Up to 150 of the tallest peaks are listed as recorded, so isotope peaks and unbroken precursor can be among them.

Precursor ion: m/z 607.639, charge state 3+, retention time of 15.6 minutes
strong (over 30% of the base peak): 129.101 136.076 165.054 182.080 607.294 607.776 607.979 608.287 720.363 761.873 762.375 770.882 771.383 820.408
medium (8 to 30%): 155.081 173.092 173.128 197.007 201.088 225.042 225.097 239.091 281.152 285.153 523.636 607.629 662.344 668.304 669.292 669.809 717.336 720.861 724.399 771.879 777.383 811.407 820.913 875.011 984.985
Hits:
* AESHKDLGKKDTETVY - probable, 90%
Modified residues: none
Chemical formula: C78H125N21O29
Intensity explained: 50%
Bond coverage: 5 of 15
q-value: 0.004
Taxon: Homo sapiens
Measured neutral mass: 1819.895 Da
Order not shown by the fragments: A1-E2, S3-D6, L7-E13
Peaks accounted for: 136.08 is immonium Y | 173.09 is a2 | 182.08 is y1 | 201.09 is b2 | 225.10 is internal SH | 281.15 is y2 | 668.30 is b6 | 720.36 is b13(2+) | 720.86 is b13(2+) M+1 | 761.87 is b14-H2O(2+) | 762.38 is b14-NH3(2+) | 770.88 is b14(2+) | 771.38 is b14(2+) M+1 | 771.88 is b14(2+) M+2 | 811.41 is b15-H2O(2+) | 820.41 is b15(2+) | 820.91 is b15(2+) M+1

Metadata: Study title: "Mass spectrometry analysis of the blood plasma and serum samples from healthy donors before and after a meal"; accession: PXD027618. The sample material stems from Homo sapiens. Healthy donors gave serum before a meal and 3, 5, 7 and 9 h after a meal to follow how microbiota-derived (non-human) peptides in the bloodstream change over time after food intake. Serum peptidomes were searched against a combined human and human-microbiota protein database. The sample: material: blood serum; clinical group: healthy; extract: endogenous peptides (below 10 kDa ultrafiltrate, C18 desalted). Which protease was used? None; the peptides were measured undigested. The mass spectrometer was Q Exactive HF.